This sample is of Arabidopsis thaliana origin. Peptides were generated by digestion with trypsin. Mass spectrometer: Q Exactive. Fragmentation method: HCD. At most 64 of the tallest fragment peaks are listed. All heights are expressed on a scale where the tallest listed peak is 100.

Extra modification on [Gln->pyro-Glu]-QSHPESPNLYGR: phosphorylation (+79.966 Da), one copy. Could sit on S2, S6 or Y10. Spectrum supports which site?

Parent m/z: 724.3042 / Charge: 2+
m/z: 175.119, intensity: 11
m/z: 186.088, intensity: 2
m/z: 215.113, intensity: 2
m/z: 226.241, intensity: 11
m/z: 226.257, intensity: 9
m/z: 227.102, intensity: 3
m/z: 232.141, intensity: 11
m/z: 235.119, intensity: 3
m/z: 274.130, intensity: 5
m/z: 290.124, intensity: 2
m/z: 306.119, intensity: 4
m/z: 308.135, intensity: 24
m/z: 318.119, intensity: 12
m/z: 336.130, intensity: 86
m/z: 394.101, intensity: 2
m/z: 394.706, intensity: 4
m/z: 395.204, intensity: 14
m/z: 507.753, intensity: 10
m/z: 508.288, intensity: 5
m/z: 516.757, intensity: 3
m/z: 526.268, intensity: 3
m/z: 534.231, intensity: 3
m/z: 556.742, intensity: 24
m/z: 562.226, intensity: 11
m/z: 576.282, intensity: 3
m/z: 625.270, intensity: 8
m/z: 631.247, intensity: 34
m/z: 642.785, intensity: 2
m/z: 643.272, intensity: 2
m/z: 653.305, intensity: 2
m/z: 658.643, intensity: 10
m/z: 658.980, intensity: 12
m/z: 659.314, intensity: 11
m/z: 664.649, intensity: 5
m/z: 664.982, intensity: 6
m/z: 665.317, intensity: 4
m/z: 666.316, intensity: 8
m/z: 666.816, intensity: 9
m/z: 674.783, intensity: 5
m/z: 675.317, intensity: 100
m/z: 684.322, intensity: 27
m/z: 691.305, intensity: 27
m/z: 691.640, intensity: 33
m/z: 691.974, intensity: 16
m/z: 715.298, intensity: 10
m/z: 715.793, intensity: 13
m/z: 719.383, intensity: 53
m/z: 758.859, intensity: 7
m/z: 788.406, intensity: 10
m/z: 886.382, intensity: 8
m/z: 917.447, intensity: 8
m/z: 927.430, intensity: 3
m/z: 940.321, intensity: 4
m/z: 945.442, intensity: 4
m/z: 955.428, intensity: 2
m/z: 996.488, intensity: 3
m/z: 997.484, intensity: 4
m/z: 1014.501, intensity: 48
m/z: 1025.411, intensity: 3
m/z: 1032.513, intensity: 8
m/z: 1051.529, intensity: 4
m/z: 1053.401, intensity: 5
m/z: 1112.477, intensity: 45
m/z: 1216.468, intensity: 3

b3+ at 336.130, y9++ at 556.742 and y9+ at 1112.477 will fit S6 but will not fit S2. On the basis of y3+ at 395.204, y4+ at 508.288 and y6+ at 719.383, the site that fits is S6, not Y10. The residue carrying it is S6: [Gln->pyro-Glu]-QSHPES[Phospho]PNLYGR.

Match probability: 0.99
Annotated peaks: 175.119 y1+, 232.141 y2+, 395.204 y3+, 508.288 y4+, 719.383 y6+, 886.382 y7+, 1112.477 y9+, 556.742 y9++, 625.270 y10++, 336.130 b3+, 562.226 b5+, 940.321 b8+, 1053.401 b9+, 1216.468 b10+, 215.113 y2-NH3+, 788.406 y7-H3PO4+, 394.706 y7-H3PO4++, 917.447 y8-H3PO4+, 1014.501 y9-H3PO4+, 507.753 y9-H3PO4++, 576.282 y10-H3PO4++, 318.119 b3-H2O+, 631.247 b6-H3PO4+, 955.428 b9-H3PO4+, 308.135 a3+, 534.231 a5+, 1025.411 a9+, 675.317 prec-H3PO4++, 715.298 prec-H2O++, 715.793 prec-NH3++, 227.102 int. PE, 235.119 int. HP, 394.101 int. PES[Phospho]